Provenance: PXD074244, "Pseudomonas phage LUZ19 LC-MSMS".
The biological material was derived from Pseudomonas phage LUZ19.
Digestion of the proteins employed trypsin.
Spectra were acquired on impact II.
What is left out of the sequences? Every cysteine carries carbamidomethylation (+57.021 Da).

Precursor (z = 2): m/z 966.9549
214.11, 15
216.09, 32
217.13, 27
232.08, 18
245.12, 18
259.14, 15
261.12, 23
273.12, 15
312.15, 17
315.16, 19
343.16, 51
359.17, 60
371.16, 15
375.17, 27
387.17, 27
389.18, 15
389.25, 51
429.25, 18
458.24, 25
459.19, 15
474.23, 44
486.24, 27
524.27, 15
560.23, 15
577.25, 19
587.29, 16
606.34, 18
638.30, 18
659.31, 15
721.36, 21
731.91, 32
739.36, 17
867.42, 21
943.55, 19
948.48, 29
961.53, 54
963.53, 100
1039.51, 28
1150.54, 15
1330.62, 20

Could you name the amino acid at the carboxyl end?
That is lysine (K).

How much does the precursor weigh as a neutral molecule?
The neutral mass is 1931.895 Da, from (m/z − 1.00728) × 2.

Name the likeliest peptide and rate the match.
1) LM[Oxidation]NVEYQATGATNDYVK, 99%

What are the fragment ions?
261.12  b2
343.16  int(NVE)
375.17  b3
474.23  b4
524.27  y4
638.30  y5
721.36  y6-H2O
739.36  y6
867.42  y8
1039.51  y10
1150.54  y11-NH3
1330.62  y12